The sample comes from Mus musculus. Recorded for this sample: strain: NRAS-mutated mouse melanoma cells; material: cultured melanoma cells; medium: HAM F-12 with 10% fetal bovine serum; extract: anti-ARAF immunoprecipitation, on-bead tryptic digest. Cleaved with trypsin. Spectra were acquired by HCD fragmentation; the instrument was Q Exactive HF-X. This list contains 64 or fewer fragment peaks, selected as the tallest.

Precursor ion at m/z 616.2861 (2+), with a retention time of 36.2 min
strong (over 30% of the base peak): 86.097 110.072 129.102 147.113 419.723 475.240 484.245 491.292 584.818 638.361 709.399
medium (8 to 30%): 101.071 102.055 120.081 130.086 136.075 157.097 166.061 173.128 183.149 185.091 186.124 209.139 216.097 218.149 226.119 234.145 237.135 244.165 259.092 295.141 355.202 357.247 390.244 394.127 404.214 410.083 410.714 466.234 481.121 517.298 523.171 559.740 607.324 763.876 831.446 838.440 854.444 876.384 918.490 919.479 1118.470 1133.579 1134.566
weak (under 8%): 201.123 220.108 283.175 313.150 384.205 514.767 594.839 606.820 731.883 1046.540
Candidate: IC(+47.98)EEAFTRSK
Assignment confidence: 0.90
Next best: none in contention
PTMs: trioxidation on C2; Calculated mass: 1230.5551 Da; Mass error: +2.1 ppm; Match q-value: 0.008; Source protein: 2-oxoglutarate dehydrogenase complex component E1 (Ogdh, Q60597); Residues: 565-574; Neutral mass: 1230.558 Da
Ions assigned:
147.113,y1
234.145,y2
390.244,y3
491.292,y4
638.361,y5
709.399,y6
355.202,y6 2+
838.440,y7
419.723,y7 2+
484.245,y8 2+
1118.470,y9
559.740,y9 2+
394.127,b3
523.171,b4
129.102,y1-H2O
130.086,y1-NH3
410.714,y7-H2O 2+
475.240,y8-H2O 2+
259.092,internal EE
410.083,internal C(+47.98)EE
481.121,internal C(+47.98)EEA
86.097,immonium L/I
102.055,immonium E
120.081,immonium F